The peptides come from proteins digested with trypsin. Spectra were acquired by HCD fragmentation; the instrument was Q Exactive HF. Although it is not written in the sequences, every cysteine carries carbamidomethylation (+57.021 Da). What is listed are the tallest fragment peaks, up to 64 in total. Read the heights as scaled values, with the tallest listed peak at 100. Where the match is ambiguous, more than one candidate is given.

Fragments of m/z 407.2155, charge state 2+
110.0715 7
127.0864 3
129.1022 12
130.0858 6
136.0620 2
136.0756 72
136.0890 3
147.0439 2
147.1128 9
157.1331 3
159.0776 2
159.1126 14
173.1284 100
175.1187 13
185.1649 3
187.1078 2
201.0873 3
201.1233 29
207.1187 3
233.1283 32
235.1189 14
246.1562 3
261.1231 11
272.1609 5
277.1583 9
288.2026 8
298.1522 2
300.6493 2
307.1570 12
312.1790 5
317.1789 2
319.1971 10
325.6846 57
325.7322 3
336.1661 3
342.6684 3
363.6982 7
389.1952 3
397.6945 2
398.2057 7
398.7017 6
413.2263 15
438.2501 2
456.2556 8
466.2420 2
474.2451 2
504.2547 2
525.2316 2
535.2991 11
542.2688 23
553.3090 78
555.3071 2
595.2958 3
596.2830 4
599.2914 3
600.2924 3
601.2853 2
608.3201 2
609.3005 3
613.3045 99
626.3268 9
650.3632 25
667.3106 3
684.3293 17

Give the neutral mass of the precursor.
Take the m/z, subtract 1.00728, multiply what remains by 2, and you get 812.416 Da.

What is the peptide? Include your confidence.
YPPHTAK
ID confidence: almost certain

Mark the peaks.
553.3090 -> y5; 136.0756 -> imm(Y); 325.6846 -> y6^2+; 233.1283 -> a2; 201.1233 -> y2-NH3; 650.3632 -> y6; 235.1189 -> int PH; 129.1022 -> y1-H2O; 261.1231 -> b2; 535.2991 -> y5-H2O; 319.1971 -> y3; 277.1583 -> y5^2+; 147.1128 -> y1; 456.2556 -> y4; 110.0715 -> imm(H); 130.0858 -> y1-NH3; 398.7017 -> precursor-NH3^2+; 596.2830 -> b5; 336.1661 -> int PHT; 504.2547 -> int PPHTA; 438.2501 -> y4-H2O

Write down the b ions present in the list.
b2 and b5.

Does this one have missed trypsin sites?
Zero missed sites.

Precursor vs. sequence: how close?
The calculated value is m/z 407.2163, and the resulting error is -2.0 ppm.